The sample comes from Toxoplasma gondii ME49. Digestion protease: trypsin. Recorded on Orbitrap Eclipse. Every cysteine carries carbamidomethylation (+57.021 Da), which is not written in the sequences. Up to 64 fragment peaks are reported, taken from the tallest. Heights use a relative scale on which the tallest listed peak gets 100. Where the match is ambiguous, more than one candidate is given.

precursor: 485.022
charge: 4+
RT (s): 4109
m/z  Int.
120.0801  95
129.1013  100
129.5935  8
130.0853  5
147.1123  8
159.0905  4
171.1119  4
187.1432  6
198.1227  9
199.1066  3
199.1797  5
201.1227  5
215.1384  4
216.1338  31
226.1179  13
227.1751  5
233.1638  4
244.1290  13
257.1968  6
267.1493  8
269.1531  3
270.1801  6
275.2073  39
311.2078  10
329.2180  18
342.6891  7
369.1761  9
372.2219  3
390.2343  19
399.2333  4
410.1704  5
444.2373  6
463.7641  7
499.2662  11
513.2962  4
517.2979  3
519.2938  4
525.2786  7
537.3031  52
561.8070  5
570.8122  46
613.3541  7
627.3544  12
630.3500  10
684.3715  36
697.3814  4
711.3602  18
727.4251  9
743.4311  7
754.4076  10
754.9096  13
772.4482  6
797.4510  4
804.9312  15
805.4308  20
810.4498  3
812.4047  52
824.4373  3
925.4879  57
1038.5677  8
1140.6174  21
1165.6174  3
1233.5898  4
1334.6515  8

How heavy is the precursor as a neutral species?
First m/z − 1.00728, then × 4: 1936.059 Da.

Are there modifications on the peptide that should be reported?
No, there is none to report.

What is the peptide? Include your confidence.
SKITWRPGVDIFFDKK - confident, 99%

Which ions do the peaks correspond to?
immonium F 120.0801; y1-H2O 129.1013; y2-NH3 2+ 129.5935; y1-NH3 130.0853; y1 147.1123; immonium W 159.0905; internal-IT-CO 187.1432; b2-H2O 198.1227; b2-NH3 199.1066; internal-IT 215.1384; b2 216.1338; internal-DK 244.1290; y2-H2O 257.1968; y4 2+ 269.1531; y2 275.2073; b3-H2O 311.2078; b3 329.2180; y5 2+ 342.6891; internal-PGVD 369.1761; y3-H2O 372.2219; y3 390.2343; y6 2+ 399.2333; internal-FFD 410.1704; internal-TWR 444.2373; b8 2+ 463.7641; b9 2+ 513.2962; y4-H2O 519.2938; y4 537.3031; b10-H2O 2+ 561.8070; b10 2+ 570.8122; b11 2+ 627.3544; y5 684.3715; y12 2+ 754.4076; y12 2+ 13C 754.9096; b6 772.4482; y6 797.4510; y13 2+ 804.9312; y13 2+ 13C 805.4308; b10 1140.6174; y10 1165.6174

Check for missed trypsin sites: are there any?
Missed sites: 2, after K2 and K15.

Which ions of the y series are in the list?
y1, y2, y3, y4, y5, y6, y10, y12 and y13.

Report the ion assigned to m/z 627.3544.
m/z 627.3544 is identified as b11 2+, representing the first 11 residues (SKITWRPGVDI), charge 2+.